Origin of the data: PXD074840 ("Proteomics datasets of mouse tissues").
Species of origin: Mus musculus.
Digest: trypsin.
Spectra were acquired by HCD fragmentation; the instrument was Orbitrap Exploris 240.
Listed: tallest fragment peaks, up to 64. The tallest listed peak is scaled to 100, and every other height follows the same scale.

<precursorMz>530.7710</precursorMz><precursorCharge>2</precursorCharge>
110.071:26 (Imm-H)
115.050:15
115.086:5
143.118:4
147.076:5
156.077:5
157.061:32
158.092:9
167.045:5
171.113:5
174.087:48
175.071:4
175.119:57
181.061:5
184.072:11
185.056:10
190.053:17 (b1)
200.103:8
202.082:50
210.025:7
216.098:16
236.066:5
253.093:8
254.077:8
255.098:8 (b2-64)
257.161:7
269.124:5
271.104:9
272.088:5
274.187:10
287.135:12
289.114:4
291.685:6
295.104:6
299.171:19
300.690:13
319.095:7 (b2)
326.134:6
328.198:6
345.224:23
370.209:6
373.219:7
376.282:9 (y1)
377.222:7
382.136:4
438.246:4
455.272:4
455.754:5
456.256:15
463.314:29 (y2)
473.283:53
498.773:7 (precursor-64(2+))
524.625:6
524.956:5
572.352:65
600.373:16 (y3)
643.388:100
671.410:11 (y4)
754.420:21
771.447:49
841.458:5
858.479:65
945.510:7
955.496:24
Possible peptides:
1. [+42.0106]-M[+15.9949]EAAHSK[+229.1629] (0.90)
Modified residues: acetylation on the N-terminus, oxidation on M1 and a TMT 6/10/11-plex tag on K7; Calculated mass: 1059.5222 Da; Precursor error: +5.0 ppm; Matched intensity: 13%; Bonds covered: 6 of 6; Protein: Sarcoplasmic/endoplasmic reticulum calcium ATPase 1 (Atp2a1, Q8R429); Species: Mus musculus; Measured neutral mass: 1059.527 Da